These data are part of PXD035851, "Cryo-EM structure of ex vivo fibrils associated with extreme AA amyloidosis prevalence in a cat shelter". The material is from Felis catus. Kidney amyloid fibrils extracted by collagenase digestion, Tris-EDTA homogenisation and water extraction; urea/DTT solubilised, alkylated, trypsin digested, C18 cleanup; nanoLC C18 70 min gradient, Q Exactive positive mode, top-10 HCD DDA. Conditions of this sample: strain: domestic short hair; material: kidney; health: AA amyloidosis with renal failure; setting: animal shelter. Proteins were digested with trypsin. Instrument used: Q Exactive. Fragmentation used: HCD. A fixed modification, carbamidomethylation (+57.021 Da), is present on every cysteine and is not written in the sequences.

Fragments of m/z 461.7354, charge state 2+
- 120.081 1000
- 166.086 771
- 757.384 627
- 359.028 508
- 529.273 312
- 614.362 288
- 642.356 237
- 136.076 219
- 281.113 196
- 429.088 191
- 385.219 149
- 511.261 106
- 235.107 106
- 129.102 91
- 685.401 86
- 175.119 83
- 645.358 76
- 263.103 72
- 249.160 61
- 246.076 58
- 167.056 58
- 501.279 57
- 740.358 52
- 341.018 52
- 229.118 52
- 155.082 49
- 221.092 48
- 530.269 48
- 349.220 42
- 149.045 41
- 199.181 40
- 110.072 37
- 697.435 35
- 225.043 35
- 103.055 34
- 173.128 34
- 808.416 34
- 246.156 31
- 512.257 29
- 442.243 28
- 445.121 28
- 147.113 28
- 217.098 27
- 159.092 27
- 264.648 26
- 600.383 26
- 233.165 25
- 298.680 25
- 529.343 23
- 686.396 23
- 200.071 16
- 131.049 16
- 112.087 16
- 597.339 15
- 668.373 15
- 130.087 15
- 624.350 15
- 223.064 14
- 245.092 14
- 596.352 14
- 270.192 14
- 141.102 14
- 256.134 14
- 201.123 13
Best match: RLDGSLDF
Match confidence: 99%
Close rivals: none close
PTMs: none; Calculated monoisotopic mass: 921.4556 Da; Precursor mass error: +0.7 ppm; Share of listed intensity explained: 62%; Bonds covered: 6 of 7; Protein match: Fibrinogen C-terminal domain-containing protein (FGG, A0ABI7YZQ5); Protein's organism: Felis catus
Fragment ions:
* 112.087 = Imm-R-17
* 120.081 = Imm-F
* 166.086 = y1
* 173.128 = int(SL-28)
* 201.123 = int(SL)
* 229.118 = int(LD)
* 256.134 = b5-18^2
* 263.103 = y2-18
* 270.192 = b2
* 281.113 = y2
* 385.219 = b3
* 442.243 = b4
* 501.279 = a5
* 511.261 = b5-18
* 529.273 = b5
* 614.362 = a6
* 624.350 = b6-18
* 642.356 = b6
* 740.358 = b7-17
* 757.384 = b7